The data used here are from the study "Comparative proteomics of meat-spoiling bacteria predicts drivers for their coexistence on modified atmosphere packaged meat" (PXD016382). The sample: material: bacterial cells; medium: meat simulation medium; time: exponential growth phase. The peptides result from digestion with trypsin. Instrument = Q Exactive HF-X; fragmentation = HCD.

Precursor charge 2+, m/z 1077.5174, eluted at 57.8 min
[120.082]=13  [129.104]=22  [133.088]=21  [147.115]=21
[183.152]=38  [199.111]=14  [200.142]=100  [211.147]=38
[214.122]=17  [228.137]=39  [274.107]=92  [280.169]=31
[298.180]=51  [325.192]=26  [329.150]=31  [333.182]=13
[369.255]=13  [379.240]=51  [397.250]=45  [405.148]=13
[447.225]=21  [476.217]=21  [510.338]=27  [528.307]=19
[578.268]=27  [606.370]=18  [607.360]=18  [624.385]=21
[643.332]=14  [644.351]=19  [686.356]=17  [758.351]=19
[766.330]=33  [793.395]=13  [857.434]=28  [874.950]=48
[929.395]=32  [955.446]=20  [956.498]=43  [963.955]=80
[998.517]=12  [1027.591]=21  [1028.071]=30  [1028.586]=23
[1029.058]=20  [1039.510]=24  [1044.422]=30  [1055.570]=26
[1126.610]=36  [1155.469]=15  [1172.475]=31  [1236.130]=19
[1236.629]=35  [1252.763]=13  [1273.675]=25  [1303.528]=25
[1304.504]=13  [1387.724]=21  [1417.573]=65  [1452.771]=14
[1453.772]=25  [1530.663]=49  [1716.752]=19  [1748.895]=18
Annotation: y1 +K = 147.115, y3 +GE = 333.182, y4 +N = 447.225, y5 +M = 578.268, y7 +GM = 766.330, y8 +Y = 929.395, y9 +D = 1044.422, y10 +Q = 1172.475, y11 +M = 1303.528, y12 +N = 1417.573, y13 +I = 1530.663, y15 +SV = 1716.752, y17++ +PL = 963.955, b2 +NI = 228.137, b3 +P = 325.192, b6 +LSV = 624.385, y1-H2O = 129.104, y10-NH3 = 1155.469, y17-NH3++ = 955.446, b6-H2O = 606.370, b6-NH3 = 607.360, a2 = 200.142, internal PLS-H2O = 280.169, internal PLS = 298.180, internal PLSV = 397.250, internal PLSVI = 510.338
Best candidate: NIPLSVINMQDYGMMNGEK (confident, 99%)
Mods: none | Formula: C91H148N24O30S3 | Explained intensity: 48% | Bonds covered: 14 of 18 | Protein match: PTS sugar transporter subunit IIB (KII88_00235, A0AB35FWM1) | Precursor neutral mass: 2153.020 Da | Residues the ladder does not order: N1-I2, S5-V6, G13-M14, G17-E18